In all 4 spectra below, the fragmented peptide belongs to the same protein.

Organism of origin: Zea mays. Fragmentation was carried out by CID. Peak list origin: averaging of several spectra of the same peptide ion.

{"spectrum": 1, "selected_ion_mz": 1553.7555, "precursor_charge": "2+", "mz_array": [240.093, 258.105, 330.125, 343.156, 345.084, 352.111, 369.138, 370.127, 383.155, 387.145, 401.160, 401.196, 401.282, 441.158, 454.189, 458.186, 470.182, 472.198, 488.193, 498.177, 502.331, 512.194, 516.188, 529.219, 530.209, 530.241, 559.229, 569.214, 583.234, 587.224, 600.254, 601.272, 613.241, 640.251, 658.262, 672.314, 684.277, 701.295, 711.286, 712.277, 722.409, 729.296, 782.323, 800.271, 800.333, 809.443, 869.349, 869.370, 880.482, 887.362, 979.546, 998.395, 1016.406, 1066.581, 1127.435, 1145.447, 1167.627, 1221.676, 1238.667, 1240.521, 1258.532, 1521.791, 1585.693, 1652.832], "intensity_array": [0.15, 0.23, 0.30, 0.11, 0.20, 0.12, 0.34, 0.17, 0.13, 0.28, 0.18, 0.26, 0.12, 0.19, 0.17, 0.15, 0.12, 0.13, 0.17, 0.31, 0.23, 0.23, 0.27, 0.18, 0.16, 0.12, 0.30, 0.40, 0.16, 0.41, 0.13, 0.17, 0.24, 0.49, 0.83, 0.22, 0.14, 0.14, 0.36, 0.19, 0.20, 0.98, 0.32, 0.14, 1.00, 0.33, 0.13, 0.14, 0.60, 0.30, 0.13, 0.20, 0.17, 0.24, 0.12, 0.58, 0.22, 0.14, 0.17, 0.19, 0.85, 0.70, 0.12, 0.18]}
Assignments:
240.093: b2-H2O
258.105: b2
330.125: internal EEA
343.156: internal EAAA
369.138: b3-H2O
387.145: b3
401.160: internal EEAA
401.282: y3
458.186: internal QEEA
488.193: a4
498.177: b4-H2O
502.331: y4
516.188: b4
559.229: a5
569.214: b5-H2O
587.224: b5
640.251: b6-H2O
658.262: b6
701.295: a7
711.286: b7-H2O
712.277: b7-NH3
722.409: y6
729.296: b7
782.323: b8-H2O
800.333: b8
809.443: y7
869.349: b9-H2O
880.482: y8
887.362: b9
979.546: y9
998.395: b10-H2O
1016.406: b10
1066.581: y10
1127.435: b11-H2O
1145.447: b11
1167.627: y11
1238.667: y12
1240.521: b12-H2O
1258.532: b12
1521.791: y14
1585.693: b15
1652.832: y15
Likeliest peptide: EQEEAAAASEELPVMPWATSVASGYTLLR
Est. probability: 99%
Alternative assignments: nothing close

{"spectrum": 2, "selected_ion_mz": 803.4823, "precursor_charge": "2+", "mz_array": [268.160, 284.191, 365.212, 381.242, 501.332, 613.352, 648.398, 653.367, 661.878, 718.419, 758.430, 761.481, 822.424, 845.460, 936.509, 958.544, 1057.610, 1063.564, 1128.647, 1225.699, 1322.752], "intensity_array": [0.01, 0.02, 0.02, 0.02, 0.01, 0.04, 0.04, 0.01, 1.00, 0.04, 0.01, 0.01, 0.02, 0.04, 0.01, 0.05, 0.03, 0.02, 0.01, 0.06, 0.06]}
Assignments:
268.160: internal PAV
284.191: b3
365.212: internal PPAV
381.242: b4
501.332: y4
613.352: y11(2+)
648.398: b7
653.367: y12-NH3(2+)
661.878: y12(2+)
718.419: y13(2+)
758.430: y6
761.481: b8
845.460: y7
958.544: y8
1057.610: y9
1128.647: y10
1225.699: y11
1322.752: y12
Likeliest peptide: GLLPPAVLSQELQIK
Est. probability: 99%
Alternative assignments: nothing close

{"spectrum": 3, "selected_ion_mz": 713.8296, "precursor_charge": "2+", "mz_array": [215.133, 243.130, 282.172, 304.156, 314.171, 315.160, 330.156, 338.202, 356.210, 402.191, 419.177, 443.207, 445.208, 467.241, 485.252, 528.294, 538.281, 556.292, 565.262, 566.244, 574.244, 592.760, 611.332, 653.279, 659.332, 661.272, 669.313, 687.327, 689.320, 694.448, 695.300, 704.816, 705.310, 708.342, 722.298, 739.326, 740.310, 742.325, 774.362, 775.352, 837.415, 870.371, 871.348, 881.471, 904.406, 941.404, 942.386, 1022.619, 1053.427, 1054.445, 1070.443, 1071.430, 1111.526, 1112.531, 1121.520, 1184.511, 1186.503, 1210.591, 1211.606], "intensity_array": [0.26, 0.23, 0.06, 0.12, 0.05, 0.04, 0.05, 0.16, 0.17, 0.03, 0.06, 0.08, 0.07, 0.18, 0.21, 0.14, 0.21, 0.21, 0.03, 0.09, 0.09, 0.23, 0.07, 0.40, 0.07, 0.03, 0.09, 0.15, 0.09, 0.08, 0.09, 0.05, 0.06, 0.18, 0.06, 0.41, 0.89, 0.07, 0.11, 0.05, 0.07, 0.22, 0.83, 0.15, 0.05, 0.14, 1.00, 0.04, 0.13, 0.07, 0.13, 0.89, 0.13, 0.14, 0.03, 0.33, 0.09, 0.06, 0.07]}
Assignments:
215.133: a2
243.130: b2
304.156: y2
314.171: internal IEA
338.202: b3-H2O
356.210: b3
419.177: y3
445.208: internal IEAM
467.241: b4-H2O
485.252: b4
528.294: a5
538.281: b5-H2O
556.292: b5
566.244: y4
592.760: y10(2+)
653.279: y5
659.332: a6
669.313: b6-H2O
687.327: b6
704.816: parent-H2O(2+)
705.310: parent-NH3(2+)
722.298: y6-H2O
740.310: y6
774.362: b7
871.348: y7
942.386: y8
1053.427: y9-H2O
1054.445: y9-H2O isotope
1071.430: y9
1184.511: y10
Likeliest peptide: EIIEAMSSFN(deam)ER
Est. probability: 99%
Alternative assignments: nothing close

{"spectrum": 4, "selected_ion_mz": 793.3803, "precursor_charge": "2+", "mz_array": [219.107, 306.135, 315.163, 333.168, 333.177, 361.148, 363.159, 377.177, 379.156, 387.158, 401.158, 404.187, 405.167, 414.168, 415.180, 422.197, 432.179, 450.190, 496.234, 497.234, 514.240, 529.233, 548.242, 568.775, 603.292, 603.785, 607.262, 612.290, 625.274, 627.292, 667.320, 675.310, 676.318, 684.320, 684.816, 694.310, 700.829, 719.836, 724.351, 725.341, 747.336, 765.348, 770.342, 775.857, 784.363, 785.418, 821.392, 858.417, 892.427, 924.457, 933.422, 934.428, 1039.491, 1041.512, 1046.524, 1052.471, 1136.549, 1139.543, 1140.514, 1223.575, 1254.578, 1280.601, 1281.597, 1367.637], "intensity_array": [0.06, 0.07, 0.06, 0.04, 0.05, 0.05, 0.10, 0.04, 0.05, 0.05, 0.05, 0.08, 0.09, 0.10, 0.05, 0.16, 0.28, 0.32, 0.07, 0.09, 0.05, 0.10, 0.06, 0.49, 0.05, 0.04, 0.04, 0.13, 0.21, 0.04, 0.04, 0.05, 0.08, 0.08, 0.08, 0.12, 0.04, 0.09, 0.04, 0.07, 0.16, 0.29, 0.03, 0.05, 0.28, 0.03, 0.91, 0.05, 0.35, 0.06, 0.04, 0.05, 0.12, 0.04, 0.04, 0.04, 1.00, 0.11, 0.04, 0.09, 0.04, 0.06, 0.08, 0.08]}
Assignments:
219.107: b2
306.135: b3
315.163: y3-H2O
333.177: y3
363.159: b4
422.197: a5
432.179: b5-H2O
450.190: b5
496.234: y4
529.233: b6-H2O
568.775: y10(2+)
603.292: y11-H2O(2+)
603.785: y11-NH3(2+)
607.262: y5-H2O
612.290: y11(2+)
625.274: y5
675.310: y13-H2O(2+)
684.320: y13(2+)
684.816: y13(2+) isotope
694.310: b7
719.836: y14(2+)
724.351: y6
747.336: b8-H2O
765.348: b8
784.363: parent-H2O(2+)
821.392: y7
892.427: y8
1039.491: y9
1136.549: y10
1223.575: y11
1280.601: y12
1281.597: y12 isotope
1367.637: y13
Likeliest peptide: FASGSPFAPVEYEGK
Est. probability: 99%
Alternative assignments: nothing close

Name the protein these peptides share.
NADP-dependent malic enzyme, chloroplastic (MOD1, P16243).

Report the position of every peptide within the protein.
EQEEAAAASEELPVMPWATSVASGYTLLR (74-102), GLLPPAVLSQELQIK (124-138), EIIEAMSSFNER (473-484), FASGSPFAPVEYEGK (514-528).

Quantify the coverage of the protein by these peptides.
Coverage 11% (71/636 residues).